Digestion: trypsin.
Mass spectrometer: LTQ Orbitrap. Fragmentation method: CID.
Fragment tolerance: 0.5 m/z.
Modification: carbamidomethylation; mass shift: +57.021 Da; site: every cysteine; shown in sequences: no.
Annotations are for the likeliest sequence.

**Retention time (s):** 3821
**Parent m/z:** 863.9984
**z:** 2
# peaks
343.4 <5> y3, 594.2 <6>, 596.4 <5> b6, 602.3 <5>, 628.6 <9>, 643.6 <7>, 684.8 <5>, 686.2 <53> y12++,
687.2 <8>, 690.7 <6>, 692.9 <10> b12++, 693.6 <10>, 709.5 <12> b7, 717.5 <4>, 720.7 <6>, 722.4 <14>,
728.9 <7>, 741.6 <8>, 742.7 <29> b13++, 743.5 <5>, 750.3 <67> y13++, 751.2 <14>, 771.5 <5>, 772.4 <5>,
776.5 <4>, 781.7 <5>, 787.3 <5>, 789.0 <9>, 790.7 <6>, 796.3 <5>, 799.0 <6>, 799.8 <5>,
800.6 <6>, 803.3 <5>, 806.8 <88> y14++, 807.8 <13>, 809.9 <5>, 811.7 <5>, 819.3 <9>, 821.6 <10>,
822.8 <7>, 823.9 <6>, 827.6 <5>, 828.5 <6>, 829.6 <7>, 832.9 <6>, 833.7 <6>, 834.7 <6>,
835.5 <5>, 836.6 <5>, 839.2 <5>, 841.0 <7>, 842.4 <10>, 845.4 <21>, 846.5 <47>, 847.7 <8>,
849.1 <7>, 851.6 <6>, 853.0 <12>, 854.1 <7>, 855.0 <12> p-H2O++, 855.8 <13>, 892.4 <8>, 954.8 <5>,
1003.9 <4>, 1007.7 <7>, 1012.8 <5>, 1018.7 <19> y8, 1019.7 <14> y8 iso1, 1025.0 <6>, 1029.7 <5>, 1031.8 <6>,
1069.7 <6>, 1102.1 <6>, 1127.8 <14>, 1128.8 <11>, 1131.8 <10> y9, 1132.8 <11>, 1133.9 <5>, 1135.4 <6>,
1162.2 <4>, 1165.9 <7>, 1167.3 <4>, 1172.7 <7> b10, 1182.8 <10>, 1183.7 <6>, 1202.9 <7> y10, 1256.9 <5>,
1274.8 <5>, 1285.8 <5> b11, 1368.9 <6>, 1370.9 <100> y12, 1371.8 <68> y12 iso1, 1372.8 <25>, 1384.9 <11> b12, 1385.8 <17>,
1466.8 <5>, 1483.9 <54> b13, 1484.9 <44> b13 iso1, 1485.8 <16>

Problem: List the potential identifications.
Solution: DIKPAALYHYLVVPK, probability 99%

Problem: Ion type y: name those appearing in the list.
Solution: y3, y8, y9, y10, y12, y13 and y14.

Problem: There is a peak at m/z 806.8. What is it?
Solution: What appears at m/z 806.8 is y14++, namely the last 14 residues (IKPAALYHYLVVPK), charge 2+.